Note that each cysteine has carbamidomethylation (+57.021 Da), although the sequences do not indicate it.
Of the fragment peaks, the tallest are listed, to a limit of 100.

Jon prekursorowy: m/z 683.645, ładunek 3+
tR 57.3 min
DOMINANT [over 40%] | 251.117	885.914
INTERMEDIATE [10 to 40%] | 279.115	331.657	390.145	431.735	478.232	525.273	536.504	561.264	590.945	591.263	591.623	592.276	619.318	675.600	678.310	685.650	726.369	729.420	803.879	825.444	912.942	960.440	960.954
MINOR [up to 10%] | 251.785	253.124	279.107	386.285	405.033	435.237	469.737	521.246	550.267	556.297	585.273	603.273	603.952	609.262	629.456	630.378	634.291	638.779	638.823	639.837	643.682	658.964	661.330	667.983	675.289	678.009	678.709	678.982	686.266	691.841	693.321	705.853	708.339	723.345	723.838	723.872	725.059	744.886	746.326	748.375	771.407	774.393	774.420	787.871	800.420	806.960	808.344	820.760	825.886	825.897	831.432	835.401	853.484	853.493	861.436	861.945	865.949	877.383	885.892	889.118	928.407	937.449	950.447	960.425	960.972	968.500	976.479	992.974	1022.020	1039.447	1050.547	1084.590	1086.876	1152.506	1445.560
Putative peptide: MFPVEHGVIEDWMAMEK
Match confidence: 70%
Runners-up: anything else 30%
Observed mass: 2047.913 Da
Annotated peaks: b2 279.115; y4 478.232; y15³⁺ 590.945; y5-H2O 591.263; int(PVEHGV) 619.318; y15²⁺ 885.914; y16-H2O²⁺ 950.447; y9 1152.506

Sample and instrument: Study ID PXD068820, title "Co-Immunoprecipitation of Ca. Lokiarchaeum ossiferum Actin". In terms of species, the sample is from Candidatus Lokiarchaeum ossiferum. Sample conditions: material: formaldehyde-crosslinked cell lysate; treatment: anti-Lokiactin antibody pull-down; extract: immunoprecipitation, on-bead digest. Protein cleavage by trypsin. Acquisition instrument: timsTOF HT.